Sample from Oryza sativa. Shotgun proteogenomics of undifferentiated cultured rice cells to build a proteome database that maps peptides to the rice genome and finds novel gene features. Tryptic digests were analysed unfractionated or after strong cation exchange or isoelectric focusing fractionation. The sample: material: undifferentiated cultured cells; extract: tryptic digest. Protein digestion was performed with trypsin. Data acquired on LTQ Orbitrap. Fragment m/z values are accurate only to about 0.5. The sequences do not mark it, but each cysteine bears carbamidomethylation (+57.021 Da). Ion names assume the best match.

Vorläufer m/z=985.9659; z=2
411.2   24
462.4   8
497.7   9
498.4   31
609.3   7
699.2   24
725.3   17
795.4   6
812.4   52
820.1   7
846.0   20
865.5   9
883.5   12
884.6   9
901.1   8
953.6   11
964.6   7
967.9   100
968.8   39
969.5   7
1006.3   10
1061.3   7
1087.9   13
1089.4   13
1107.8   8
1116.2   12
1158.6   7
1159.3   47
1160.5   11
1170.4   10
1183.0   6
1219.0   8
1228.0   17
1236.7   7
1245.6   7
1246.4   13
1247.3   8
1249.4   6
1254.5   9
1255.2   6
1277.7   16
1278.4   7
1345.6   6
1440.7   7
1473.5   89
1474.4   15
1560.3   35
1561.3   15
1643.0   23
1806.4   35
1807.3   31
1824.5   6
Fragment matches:
ion	m/z
y3+	411.2
y4+	498.4
b6-H2O+	699.2
y6+	725.3
y7-NH3+	795.4
y7+	812.4
b7+	846.0
y8+	883.5
b10+	1159.3
b10+ 13C	1160.5
b11+	1246.4
b11+ 13C	1247.3
y11+	1254.5
y13+	1440.7
b13+	1473.5
b13+ 13C	1474.4
b14+	1560.3
b14+ 13C	1561.3
b16+	1824.5
Peptide: [+42.0106]-MEDLSVEELASNLSTYK (99%)
Monoisotopic mass: 1969.9190 Da
Measured neutral mass: 1969.917 Da